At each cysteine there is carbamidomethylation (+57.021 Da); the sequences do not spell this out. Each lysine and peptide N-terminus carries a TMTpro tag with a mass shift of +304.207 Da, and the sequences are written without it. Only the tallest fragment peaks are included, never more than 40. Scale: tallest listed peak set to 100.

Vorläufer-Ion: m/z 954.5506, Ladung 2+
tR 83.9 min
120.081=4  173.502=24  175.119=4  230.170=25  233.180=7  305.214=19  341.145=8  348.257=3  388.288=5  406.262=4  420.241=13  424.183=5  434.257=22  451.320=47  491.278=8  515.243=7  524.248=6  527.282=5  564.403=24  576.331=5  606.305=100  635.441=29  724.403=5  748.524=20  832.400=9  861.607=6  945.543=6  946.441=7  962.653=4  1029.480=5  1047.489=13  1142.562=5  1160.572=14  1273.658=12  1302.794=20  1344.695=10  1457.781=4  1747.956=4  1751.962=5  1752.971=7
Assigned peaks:
451.320: y(1)
564.403: y(2)
635.441: y(3)
748.524: y(4)
861.607: y(5)
962.653: y(6)
1302.794: y(9)
434.257: b(1)
491.278: b(2)
606.305: b(3)
832.400: b(5)
946.441: b(6)
1047.489: b(7)
1160.572: b(8)
1273.658: b(9)
1344.695: b(10)
1457.781: b(11)
1029.480: b(7)-H2O
1142.562: b(8)-H2O
406.262: a(1)
945.543: precursor-H2O++
341.145: int. PEN
305.214: whole tag
ID: EGDPENTLLALK (99%)
Modified residues: only the fixed ones; Elemental formula: C72[13C]14H144N16[15N]4O27; Error: +0.3 ppm; Intensity explained: 75%; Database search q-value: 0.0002; Neutral mass: 1907.087 Da

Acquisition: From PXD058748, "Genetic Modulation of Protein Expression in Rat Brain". Derived from Rattus norvegicus. Sample conditions: material: whole brain. The enzyme used for digestion was trypsin. Mass spectrometer: Orbitrap Fusion. Fragmentation method: HCD.